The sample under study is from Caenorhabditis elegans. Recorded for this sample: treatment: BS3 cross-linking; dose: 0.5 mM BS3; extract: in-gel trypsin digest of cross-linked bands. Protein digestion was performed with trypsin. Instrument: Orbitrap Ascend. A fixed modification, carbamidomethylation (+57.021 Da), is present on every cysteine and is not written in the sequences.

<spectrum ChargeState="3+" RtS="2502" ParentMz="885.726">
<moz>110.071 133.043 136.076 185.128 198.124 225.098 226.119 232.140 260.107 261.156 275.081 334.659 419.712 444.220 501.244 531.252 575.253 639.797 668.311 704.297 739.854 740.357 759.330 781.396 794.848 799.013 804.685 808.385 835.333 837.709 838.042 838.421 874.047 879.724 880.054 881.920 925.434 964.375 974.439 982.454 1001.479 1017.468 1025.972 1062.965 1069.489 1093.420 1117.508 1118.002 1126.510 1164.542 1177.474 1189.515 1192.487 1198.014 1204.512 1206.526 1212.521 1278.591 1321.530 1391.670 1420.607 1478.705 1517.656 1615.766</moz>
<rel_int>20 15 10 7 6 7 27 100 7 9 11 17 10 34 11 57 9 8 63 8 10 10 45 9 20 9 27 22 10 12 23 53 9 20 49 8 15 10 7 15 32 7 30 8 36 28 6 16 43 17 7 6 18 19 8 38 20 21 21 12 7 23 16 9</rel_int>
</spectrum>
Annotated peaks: y2 at 232.14, y6 at 668.31, y5 at 531.25, y8 at 838.42, precursor-NH3+++ at 880.05, y20++ at 1126.51, y21++ at 1206.53, y19++ at 1069.49, y4 at 444.22, y9 at 1001.48, y18++ at 1025.97, b3-H2O at 226.12, y21+++ at 804.69, y22+++ iso1 at 838.04, y13 at 1478.71, y14++ at 808.39, y11 at 1278.59, b22++ at 1212.52, immonium H at 110.07, precursor-H2O+++ at 879.72, y21-NH3++ at 1198.01, y6++ at 334.66, y10 at 1164.54, y20-NH3++ at 1118.00, y17++ at 982.45, y16++ at 925.43, immonium C(cam) at 133.04, y12 at 1391.67, y22+++ at 837.71, int(CN) at 275.08, y9++ at 501.24, y13++ iso1 at 740.36, y8++ at 419.71, immonium Y at 136.08, y13++ at 739.85, y7 at 781.40, y14 at 1615.77, b19++ at 1062.97, y15++ at 881.92, y11++ at 639.80, b11 at 1177.47, int(VC) at 260.11, int(HS) at 225.10, y18-NH3++ at 1017.47, y20-H2O++ at 1117.51
Candidates: {"GSVCNSSNSFHSLNYYGIHSPDGR": "confident"}
Calculated monoisotopic mass: 2654.1568 Da
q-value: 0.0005
Neutral mass: 2654.156 Da
Order not fixed by the main ion series: G1-S2, P21-D22, G23-R24